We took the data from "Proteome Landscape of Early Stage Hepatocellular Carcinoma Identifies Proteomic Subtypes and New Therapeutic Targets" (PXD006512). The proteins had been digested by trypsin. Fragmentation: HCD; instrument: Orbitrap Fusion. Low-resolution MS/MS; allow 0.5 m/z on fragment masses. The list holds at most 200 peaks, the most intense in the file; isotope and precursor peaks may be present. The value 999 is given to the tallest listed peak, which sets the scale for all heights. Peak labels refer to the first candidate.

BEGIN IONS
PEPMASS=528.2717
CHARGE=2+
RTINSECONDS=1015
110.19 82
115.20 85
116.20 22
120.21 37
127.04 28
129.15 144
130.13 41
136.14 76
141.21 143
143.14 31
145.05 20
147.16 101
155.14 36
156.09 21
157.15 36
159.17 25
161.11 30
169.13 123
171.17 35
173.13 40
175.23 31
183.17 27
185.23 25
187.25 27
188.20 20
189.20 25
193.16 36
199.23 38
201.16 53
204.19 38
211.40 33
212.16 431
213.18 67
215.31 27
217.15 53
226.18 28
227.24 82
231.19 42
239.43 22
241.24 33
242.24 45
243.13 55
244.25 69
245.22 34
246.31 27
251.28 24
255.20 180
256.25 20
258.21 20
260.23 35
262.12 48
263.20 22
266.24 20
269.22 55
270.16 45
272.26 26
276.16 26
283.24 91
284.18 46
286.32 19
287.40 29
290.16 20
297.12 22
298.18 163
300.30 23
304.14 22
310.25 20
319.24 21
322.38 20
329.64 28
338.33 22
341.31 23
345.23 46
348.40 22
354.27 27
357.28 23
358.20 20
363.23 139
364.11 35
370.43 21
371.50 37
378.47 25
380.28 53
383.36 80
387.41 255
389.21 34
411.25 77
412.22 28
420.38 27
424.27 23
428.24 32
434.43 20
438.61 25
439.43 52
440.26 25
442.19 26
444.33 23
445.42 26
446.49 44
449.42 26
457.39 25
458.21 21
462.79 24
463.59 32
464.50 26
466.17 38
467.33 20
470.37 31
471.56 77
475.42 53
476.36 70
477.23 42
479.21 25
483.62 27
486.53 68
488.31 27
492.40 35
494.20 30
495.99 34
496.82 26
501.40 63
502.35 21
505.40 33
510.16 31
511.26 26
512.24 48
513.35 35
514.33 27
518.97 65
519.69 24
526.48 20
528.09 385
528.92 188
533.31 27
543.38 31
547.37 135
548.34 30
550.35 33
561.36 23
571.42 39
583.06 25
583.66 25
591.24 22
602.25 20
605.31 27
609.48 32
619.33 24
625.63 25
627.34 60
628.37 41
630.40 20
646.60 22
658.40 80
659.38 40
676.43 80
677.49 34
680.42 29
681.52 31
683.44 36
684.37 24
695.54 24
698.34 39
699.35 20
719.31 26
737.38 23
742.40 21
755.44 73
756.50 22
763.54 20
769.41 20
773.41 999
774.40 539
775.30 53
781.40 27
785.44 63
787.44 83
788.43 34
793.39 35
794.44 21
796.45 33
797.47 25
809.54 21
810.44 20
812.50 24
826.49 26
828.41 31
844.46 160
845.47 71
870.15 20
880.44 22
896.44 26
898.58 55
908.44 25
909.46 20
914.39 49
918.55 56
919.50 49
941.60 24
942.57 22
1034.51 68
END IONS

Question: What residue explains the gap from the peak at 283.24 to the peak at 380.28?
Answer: Subtraction gives 97.04, which matches the residue mass of proline (P) (97.05).

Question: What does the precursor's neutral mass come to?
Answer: 1054.529 Da, from (m/z − 1.00728) × 2.

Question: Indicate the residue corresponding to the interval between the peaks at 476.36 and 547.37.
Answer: That is a gap of 71.01, so it matches alanine (A) (residue mass 71.04).

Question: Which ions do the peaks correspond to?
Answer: 115.20 [b2], 129.15 [y1-H2O], 147.16 [y1], 212.16 [b3], 255.20 [a4], 283.24 [b4], 363.23 [y3], 364.11 [y3 13C], 380.28 [b5], 387.41 [y7²⁺], 476.36 [y4], 547.37 [y5], 548.34 [y5 13C], 658.40 [y6-H2O], 676.43 [y6], 677.49 [y6 13C], 773.41 [y7], 774.40 [y7 13C], 844.46 [y8], 845.47 [y8 13C], 909.46 [b10]

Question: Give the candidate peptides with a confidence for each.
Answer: GGPAPEAITDK
Probability: 0.99
Lower-ranked matches: n/a

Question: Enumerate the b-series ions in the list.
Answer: b2, b3, b4, b5 and b10.

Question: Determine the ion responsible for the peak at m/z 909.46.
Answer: The peak at m/z 909.46 is assigned to b10, which represents the first 10 residues (GGPAPEAITD), charge 1+.

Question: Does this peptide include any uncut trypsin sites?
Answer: No, none.